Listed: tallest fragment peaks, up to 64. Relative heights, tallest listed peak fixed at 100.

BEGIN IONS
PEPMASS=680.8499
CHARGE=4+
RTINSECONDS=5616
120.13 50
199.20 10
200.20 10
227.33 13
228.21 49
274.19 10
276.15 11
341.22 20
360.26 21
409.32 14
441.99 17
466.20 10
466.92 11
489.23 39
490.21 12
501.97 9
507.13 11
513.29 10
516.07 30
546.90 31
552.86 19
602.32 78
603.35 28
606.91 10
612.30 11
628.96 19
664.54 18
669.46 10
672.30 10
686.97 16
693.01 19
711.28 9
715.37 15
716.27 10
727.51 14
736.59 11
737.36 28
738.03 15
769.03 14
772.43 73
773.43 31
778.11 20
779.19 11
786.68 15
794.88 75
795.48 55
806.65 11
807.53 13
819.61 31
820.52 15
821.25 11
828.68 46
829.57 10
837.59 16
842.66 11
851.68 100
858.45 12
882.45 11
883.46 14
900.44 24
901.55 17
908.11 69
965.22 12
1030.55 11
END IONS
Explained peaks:
- 360.26: y3
- 489.23: y4
- 602.32: y5
- 715.37: y6
- 772.43: y7
- 900.44: y8
- 466.20: b8^2
- 1030.55: b9
- 516.07: b9^2
- 628.96: b11^2
- 664.54: b12^2
- 693.01: b13^2
- 736.59: b14^2
- 837.59: b16^2
- 882.45: y8-18
- 883.46: y8-17
- 727.51: b14-18^2
- 199.20: a2
- 120.13: imm(F)
- 490.21: y4 isotope
- 603.35: y5 isotope
- 773.43: y7 isotope
- 901.55: y8 isotope
Peptide call: LLQHSHSQVPEAGSTTFQGIIEANR
Posterior probability: 0.99
Modified residues: none | Chemical formula: C117H186N36O39 | Monoisotopic mass: 2719.3678 Da | Precursor error: +1.0 ppm | Bonds covered: 13 of 24 | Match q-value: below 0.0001 | Residues the ladder does not order: L1-Q8, P10-E11, A23-R25

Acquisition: The proteins were cleaved with trypsin. Fragmentation = HCD. Fragment m/z values are accurate only to about 0.5.